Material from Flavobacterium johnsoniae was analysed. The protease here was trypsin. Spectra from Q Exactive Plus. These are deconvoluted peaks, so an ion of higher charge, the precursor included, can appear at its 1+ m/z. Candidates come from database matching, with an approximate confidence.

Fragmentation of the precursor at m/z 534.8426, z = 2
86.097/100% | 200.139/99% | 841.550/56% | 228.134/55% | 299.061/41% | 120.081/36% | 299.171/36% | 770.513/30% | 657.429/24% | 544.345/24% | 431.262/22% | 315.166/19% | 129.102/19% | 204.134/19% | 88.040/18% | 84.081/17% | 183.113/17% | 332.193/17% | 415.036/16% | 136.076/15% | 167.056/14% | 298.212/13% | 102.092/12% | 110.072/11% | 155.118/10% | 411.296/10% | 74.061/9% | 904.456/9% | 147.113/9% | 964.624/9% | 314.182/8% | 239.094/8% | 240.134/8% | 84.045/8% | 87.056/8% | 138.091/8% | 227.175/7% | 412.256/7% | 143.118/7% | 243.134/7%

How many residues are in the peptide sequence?
Peptide length = 10 residues.

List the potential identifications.
NLALILVQKG
Certainty: 0.99

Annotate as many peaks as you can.
mz,ion
84.05,imm(Q-NH3)
84.08,imm(K-NH3)
86.10,imm(L/I)
87.06,a1
200.14,a2
204.13,y2
227.18,internal LI
228.13,b2
298.21,internal LAL
299.17,b3
314.18,y3-H2O
315.17,y3-NH3
332.19,y3
411.30,internal LALI
412.26,b4
431.26,y4
544.35,y5
657.43,y6
770.51,y7
841.55,y8

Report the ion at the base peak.
The peak at m/z 86.097 comes from imm(L/I), that is, the immonium ion of leucine or isoleucine.

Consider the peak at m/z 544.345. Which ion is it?
You are looking at y5 at m/z 544.345, which corresponds to the last 5 residues (LVQKG), charge 1+.

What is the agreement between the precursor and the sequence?
Theoretical m/z = 534.8424, thus error = +0.3 ppm.